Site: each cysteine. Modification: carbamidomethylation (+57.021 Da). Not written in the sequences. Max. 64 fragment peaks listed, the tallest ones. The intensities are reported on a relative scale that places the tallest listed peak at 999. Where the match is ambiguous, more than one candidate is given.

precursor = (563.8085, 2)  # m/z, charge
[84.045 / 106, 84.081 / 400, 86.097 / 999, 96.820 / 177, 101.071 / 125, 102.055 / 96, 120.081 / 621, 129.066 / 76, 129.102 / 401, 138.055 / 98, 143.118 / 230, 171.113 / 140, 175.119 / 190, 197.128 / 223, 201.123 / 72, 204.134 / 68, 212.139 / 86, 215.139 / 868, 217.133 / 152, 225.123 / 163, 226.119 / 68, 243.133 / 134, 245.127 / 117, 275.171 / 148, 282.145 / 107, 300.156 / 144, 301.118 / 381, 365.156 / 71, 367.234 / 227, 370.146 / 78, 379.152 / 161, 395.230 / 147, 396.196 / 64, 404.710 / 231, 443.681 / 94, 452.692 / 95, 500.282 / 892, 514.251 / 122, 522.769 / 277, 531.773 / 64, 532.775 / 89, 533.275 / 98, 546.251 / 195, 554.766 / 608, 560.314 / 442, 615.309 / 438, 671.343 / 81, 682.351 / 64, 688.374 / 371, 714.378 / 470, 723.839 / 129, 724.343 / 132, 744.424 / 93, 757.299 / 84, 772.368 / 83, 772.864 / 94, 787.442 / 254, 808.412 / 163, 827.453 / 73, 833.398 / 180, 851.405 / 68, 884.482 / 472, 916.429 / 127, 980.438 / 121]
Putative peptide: EIGLVDPQAGK, firm
Modifications: none
Theoretical neutral mass: 1125.6030 Da
Share of listed intensity explained: 45%
Cleavages seen: 7 of 10
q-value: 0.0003
Observed mass: 1125.602 Da
Identified fragments:
- 84.05: imm. E-H2O
- 84.08: imm. K-NH3
- 86.10: imm. L/I
- 101.07: imm. Q
- 102.06: a1
- 129.10: y1-H2O
- 204.13: y2
- 215.14: a2
- 225.12: b2-H2O
- 243.13: b2
- 275.17: y3
- 282.15: b3-H2O
- 300.16: b3
- 395.23: b4-H2O
- 500.28: y5
- 615.31: y6
- 714.38: y7
- 884.48: y9

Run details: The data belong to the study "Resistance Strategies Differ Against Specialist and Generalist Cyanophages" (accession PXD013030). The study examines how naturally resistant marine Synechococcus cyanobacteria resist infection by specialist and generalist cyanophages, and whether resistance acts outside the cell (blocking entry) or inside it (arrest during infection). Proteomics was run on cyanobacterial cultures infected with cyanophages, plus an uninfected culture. Sample conditions: organism: Synechococcus; treatment: uninfected. Cleaved with trypsin. Instrument = Q Exactive; fragmentation = HCD.